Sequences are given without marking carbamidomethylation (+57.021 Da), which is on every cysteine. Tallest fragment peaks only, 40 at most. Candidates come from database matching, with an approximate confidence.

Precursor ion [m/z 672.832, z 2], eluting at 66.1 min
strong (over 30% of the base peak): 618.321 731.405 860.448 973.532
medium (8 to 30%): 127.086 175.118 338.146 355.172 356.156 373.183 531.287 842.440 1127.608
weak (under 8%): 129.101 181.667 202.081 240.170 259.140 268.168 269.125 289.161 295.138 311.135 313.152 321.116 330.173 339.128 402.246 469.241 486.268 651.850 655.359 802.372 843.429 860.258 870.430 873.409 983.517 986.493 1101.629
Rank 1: AWTLAAGSPEADR, 0.90
Modifications: none; Calculated monoisotopic mass: 1343.6470 Da; Share of listed intensity explained: 5%; Cleavages seen: 4 of 12; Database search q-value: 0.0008; From protein: Uncharacterized protein (Rv3647c, I6Y469); Measured neutral mass: 1343.649 Da; Residues whose order the peaks leave open: A1-T3, A6-D12
Assigned peaks:
175.118 → y1
802.372 → y8
873.409 → y9
986.493 → y10

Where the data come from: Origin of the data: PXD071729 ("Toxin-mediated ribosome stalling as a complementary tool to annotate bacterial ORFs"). The biological material was derived from Mycobacterium tuberculosis H37Rv. enzyme=trypsin. Tandem mass spectra were obtained on Orbitrap Eclipse.